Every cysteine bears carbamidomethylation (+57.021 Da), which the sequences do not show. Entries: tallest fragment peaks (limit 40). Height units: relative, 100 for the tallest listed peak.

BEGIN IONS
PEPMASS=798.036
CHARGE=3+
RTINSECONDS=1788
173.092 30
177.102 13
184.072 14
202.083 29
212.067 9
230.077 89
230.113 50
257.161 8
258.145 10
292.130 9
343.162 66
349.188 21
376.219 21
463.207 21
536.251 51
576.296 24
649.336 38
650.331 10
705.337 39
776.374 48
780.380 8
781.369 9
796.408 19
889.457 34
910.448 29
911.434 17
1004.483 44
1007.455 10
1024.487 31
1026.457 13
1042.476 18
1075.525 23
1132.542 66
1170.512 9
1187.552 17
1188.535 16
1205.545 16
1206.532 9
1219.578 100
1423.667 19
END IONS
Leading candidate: NDLLDNKDNYYNNFICTQK (confidence 99%)
Modified residues: only the fixed ones
Chemical formula: C103H154N28O36S
Monoisotopic mass: 2391.0801 Da
Intensity explained: 47%
Backbone bonds with an ion: 10 of 18
Residues whose order the peaks leave open: N1-D2, L4-N9, T17-K19
Identified fragments: y_3 at 376.219 | y_4 at 536.251 | y_5 at 649.336 | y_6 at 796.408 | y_7 at 910.448 | y_8 at 1024.487 | y_9 at 1187.552 | b_2 at 230.077 | b_3 at 343.162 | b_9 at 1042.476 | b_10 at 1205.545 | y_2-H2O at 257.161 | y_2-NH3 at 258.145 | y_8-NH3 at 1007.455 | y_9-NH3 at 1170.512 | b_2-H2O at 212.067 | a_2 at 202.083 | int. TQ at 230.113

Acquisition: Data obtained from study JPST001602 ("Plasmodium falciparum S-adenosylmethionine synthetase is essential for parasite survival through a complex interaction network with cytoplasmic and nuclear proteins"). Experimental condition: organism: Plasmodium falciparum; strain: NF54; extract: streptavidin pull-down of biotinylated proteins; method: nanoLC-MS/MS Orbitrap Exploris 480 DDA positive mode. Proteolytic enzyme: trypsin. Fragmentation used: HCD.